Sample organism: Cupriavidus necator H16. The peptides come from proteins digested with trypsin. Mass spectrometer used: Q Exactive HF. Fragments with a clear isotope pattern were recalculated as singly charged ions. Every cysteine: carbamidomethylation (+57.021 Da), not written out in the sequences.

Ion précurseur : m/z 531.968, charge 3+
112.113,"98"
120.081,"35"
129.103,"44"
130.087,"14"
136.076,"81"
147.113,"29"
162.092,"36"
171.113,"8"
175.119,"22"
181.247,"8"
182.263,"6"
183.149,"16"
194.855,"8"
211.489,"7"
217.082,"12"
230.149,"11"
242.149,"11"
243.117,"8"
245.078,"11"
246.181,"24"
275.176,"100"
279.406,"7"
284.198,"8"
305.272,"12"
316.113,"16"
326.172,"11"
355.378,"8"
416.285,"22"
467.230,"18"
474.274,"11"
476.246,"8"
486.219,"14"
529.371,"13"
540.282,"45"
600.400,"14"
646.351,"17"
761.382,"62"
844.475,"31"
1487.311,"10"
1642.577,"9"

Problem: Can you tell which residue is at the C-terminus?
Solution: It is lysine (K).

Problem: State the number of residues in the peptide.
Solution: Length: 14 residues.

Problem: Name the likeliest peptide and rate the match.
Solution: TKFYPIDEALGLVK (high, 99%)

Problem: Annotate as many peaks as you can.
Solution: [(120.081, "F immonium"), (129.103, "y1-H2O"), (130.087, "y1-NH3"), (136.076, "Y immonium"), (147.113, "y1"), (230.149, "b2"), (242.149, "internal ALG"), (246.181, "y2"), (284.198, "internal LGL"), (316.113, "internal DEA"), (326.172, "internal PID"), (416.285, "y4"), (529.371, "y5"), (540.282, "b4"), (600.400, "y6"), (844.475, "y8")]

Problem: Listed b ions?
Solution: b2 and b4.

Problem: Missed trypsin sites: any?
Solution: 1, C-terminal to K2.

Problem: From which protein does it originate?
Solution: Large ribosomal subunit protein uL1 (rplA, Q0K603), residues 18 to 31.

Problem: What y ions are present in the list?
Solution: y1, y2, y4, y5, y6 and y8.